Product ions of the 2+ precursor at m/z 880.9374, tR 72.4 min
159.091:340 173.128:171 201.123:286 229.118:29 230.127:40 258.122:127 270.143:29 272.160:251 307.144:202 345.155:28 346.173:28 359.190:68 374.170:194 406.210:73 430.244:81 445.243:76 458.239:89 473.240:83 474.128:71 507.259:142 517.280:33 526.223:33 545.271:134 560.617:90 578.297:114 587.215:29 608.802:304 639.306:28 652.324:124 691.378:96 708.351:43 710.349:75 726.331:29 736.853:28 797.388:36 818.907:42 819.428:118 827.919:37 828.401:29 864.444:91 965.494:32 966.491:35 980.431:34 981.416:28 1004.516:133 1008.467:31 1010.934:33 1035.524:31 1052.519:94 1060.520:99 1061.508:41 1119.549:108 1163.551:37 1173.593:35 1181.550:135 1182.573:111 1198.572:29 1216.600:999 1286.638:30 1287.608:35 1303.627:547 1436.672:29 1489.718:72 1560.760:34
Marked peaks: y2 (307.144), y3 (406.210), y4 (507.259), y5 (578.297), y6 (691.378), y7 (819.428), y9 (1004.516), y10 (1119.549), y11 (1216.600), y11^2+ (608.802), y12 (1303.627), y12^2+ (652.324), y13 (1489.718), y14 (1560.760), b2 (201.123), b3 (272.160), b4 (458.239), b5 (545.271), y11-18 (1198.572), y13-17^2+ (736.853), y15-18^2+ (828.401), a2 (173.128), a4 (430.244), a5 (517.280), int. AW-28 (230.127), int. AW (258.122), int. AWS (345.155), int. PDGQQ (526.223), int. PDGQQL (639.306), imm(W) (159.091)
Assignment: SLAWSPDGQQLATVC(cam)K - near certain
Calculated monoisotopic mass: 1759.8563 Da
Intensity explained: 71%
Bonds covered: 12 of 15
Taxon: Homo sapiens
Order taken from the database: S1-L2, G8-Q9, C15-K16

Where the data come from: The sample derives from Homo sapiens. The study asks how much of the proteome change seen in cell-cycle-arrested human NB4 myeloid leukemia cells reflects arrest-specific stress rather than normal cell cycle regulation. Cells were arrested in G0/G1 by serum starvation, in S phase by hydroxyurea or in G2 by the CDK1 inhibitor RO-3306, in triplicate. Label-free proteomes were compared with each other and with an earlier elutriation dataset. Conditions of this sample: strain: NB4; material: cells; medium: RPMI-1640; method: label-free nanoLC-MS/MS, Q Exactive, Top10 HCD. The method of fragmentation was HCD.